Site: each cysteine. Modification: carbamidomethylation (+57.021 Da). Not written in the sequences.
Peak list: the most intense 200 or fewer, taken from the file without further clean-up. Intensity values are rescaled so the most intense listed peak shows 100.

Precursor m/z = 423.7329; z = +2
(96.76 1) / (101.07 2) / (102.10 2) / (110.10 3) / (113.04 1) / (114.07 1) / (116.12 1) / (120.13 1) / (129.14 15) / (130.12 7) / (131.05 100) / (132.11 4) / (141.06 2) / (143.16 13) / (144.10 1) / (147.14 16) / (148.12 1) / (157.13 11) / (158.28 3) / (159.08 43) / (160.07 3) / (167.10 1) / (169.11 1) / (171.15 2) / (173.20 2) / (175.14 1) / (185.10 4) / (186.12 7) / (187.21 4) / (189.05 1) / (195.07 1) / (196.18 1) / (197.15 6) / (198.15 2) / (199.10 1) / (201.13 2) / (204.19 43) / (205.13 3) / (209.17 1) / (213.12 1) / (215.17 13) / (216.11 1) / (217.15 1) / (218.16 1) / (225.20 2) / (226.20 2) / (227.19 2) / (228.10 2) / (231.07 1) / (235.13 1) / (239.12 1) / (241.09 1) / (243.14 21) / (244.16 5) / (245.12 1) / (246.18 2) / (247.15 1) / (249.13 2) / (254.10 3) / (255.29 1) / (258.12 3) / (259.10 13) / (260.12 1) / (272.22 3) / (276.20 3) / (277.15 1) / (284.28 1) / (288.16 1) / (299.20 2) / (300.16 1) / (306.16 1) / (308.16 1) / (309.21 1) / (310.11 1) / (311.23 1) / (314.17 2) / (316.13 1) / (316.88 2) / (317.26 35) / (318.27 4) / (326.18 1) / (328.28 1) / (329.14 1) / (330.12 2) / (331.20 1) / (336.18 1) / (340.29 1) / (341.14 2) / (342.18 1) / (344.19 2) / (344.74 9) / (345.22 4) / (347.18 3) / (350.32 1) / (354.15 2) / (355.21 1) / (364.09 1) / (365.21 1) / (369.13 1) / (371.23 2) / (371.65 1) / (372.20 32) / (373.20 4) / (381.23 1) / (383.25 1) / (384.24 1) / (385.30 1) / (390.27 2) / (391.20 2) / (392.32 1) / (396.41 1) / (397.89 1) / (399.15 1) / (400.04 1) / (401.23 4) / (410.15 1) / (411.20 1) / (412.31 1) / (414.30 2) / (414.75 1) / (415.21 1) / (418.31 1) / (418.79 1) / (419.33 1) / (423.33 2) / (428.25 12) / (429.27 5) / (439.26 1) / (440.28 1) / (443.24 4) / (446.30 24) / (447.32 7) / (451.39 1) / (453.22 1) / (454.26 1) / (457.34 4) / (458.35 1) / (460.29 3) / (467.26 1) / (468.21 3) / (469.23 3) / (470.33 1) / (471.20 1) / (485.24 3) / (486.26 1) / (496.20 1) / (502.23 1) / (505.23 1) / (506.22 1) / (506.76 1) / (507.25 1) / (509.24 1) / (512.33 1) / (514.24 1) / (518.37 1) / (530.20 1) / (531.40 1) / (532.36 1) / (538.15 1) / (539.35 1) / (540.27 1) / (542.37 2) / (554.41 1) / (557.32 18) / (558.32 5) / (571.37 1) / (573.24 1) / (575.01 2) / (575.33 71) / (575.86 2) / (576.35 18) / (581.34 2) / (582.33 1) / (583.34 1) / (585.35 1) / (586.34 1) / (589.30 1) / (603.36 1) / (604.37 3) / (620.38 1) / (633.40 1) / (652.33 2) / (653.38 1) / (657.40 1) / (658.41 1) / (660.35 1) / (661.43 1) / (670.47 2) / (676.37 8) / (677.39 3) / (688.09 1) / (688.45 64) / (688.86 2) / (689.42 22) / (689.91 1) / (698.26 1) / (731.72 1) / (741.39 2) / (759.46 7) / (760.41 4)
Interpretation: SAIEEIGK
Assignment confidence: confident
PTMs: none | Monoisotopic mass: 845.4494 Da | Mass error: +2.1 ppm | Cleavages seen: 7 of 7 | Protein match: Large ribosomal subunit protein uL4 (rpl4, A9A5J3) | Location: 251-258 | Organism: Nitrosopumilus maritimus | Measured neutral mass: 845.451 Da | Residues the ladder does not order: none
Peak identities: y1-H2O 129.14; a2 131.05; b2-H2O 141.06; y1 147.14; b2 159.08; y2-H2O 186.12; y2 204.19; b3-H2O 254.10; b3 272.22; y3-H2O 299.20; y3 317.26; y6^2+ 344.74; b4 401.23; y4-H2O 428.25; y4 446.30; y4 isotope 447.32; y5-H2O 557.32; y5 575.33; y6 688.45; y7 759.46; y7 isotope 760.41

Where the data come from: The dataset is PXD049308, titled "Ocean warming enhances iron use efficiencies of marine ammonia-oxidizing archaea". The sample material stems from Nitrosopumilus maritimus SCM1. Sample conditions: strain: SCM1; material: whole cells; medium: trace metal clean medium with 1 mM ammonia. Proteolysis was carried out with trypsin. Instrument: Orbitrap Fusion. Fragment tolerance: 0.5 m/z.